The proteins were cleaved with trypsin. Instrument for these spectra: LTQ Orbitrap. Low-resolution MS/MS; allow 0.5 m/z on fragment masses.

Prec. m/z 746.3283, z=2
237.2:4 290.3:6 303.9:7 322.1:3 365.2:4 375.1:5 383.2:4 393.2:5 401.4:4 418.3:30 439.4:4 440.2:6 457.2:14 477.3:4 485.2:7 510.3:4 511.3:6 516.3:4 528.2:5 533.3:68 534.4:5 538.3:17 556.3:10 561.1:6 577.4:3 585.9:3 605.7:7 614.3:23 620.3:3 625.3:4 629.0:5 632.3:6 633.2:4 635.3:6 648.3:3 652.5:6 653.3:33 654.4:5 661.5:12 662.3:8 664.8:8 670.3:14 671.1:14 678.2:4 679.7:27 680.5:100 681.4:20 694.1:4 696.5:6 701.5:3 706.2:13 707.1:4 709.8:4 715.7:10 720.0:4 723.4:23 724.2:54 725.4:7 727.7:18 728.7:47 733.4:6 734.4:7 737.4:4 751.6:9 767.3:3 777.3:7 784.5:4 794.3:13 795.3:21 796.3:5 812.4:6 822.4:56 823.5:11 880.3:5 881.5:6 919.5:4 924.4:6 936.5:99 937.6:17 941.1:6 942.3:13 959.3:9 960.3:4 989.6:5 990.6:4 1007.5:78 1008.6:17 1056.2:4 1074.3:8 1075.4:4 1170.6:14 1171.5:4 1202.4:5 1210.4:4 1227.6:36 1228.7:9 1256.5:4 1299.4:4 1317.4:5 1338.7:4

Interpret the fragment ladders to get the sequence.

Charge 2+ and m/z 746.3283 put the neutral mass of the precursor at 1490.642 Da.

With water plus a proton (19.018) as the starting point, the y ladder from the C-terminus reads:
y2 290.3: +271.3 = a gap that could be D + R
y3 418.3: +128.0 = K/Q
y4 533.3: +115.0 = D
y5 680.5: +147.2 = F
y6 751.6: +71.1 = A
y7 822.4: +70.8 = A
y8 936.5: +114.1 = N
y9 1007.5: +71.0 = A
y10 1170.6: +163.1 = Y
y11 1227.6: +57.0 = G
Between the last y ion and the whole peptide (MH+): 264.0 = a gap that could be T + Y

b ions, from the N-terminus, starting at a proton (1.007):
b? 322.1: +321.1 = residues not identified by this step
b? 485.2: +163.1 = Y
b? 556.3: +71.1 = A
b? 670.3: +114.0 = N
b? 812.4: +142.1 = a mass that would fit A + A

These steps get as far as [gap 264.0]GYANAAFD(K/Q)[gap 271.3], leaving the gaps open.

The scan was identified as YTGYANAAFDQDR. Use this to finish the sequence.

YT weighs 264.111, for the gap of 264.0.
DR weighs 271.128, for the gap of 271.3.
The peptide's calculated mass is 1490.643 Da.

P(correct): 0.99
Matched peaks: a2 (237.2) | y2 (290.3) | b3 (322.1) | y3 (418.3) | b4 (485.2) | y4-NH3 (516.3) | a5 (528.2) | y4 (533.3) | y4 M+1 (534.4) | b5-H2O (538.3) | b5 (556.3) | y11++ (614.3) | b6-NH3 (653.3) | b6-NH3 M+1 (654.4) | y12++ (664.8) | b6 (670.3) | y5 (680.5) | y5 M+1 (681.4) | b7-H2O (723.4) | y6-H2O (733.4) | y6-NH3 (734.4) | precursor-H2O++ (737.4) | y6 (751.6) | a8 (784.5) | b8-H2O (794.3) | b8 (812.4) | y7 (822.4) | y7 M+1 (823.5) | y8-NH3 (919.5) | y8 (936.5) | y8 M+1 (937.6) | y9 (1007.5) | y9 M+1 (1008.6) | y10 (1170.6) | y10 M+1 (1171.5) | y11 (1227.6) | y11 M+1 (1228.7)